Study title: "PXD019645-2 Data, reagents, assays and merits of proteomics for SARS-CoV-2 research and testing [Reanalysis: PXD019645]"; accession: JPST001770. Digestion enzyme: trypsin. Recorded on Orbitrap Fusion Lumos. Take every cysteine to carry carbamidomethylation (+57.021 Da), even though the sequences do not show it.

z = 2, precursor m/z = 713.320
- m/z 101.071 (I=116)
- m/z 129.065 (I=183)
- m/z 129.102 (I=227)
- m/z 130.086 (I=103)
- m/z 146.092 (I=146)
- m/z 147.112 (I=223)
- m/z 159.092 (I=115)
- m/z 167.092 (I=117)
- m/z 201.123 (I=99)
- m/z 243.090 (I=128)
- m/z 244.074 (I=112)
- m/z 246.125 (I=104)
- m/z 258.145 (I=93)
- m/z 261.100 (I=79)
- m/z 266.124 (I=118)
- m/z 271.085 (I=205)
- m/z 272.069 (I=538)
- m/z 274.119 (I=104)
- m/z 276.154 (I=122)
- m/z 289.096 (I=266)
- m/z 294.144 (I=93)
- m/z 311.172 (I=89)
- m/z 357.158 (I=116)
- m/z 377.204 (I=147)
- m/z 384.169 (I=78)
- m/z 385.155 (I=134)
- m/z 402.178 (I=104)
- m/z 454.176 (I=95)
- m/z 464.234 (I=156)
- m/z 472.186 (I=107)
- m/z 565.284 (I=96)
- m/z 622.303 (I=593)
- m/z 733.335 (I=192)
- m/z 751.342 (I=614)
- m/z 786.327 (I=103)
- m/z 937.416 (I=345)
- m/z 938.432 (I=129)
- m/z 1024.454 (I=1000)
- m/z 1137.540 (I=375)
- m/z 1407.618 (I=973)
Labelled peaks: {"y1 +K": 147.112, "y2 +E": 276.154, "y3 +T": 377.204, "y4 +S": 464.234, "y5 +T": 565.284, "y6 +G": 622.303, "y7 +E": 751.342, "y8 +W": 937.416, "y9 +S": 1024.454, "y10 +I": 1137.540, "b2 +QC": 289.096, "b3 +I": 402.178, "y1-H2O": 129.102, "y1-NH3": 130.086, "y2-H2O": 258.145, "y7-H2O": 733.335, "b2-H2O": 271.085, "b2-NH3": 272.069, "b3-H2O": 384.169, "b3-NH3": 385.155, "b4-NH3": 472.186, "b6-H2O": 786.327, "a1": 101.071, "a2": 261.100, "internal-IS": 201.123, "internal-CI-CO": 246.125, "internal-CI": 274.119, "immonium W": 159.092}
Shortlist:
#1 QCISWEGTSTEK [secure]
Matched intensity: 74%; Neutral mass: 1424.625 Da; Stretches of unproven order: Q1-C2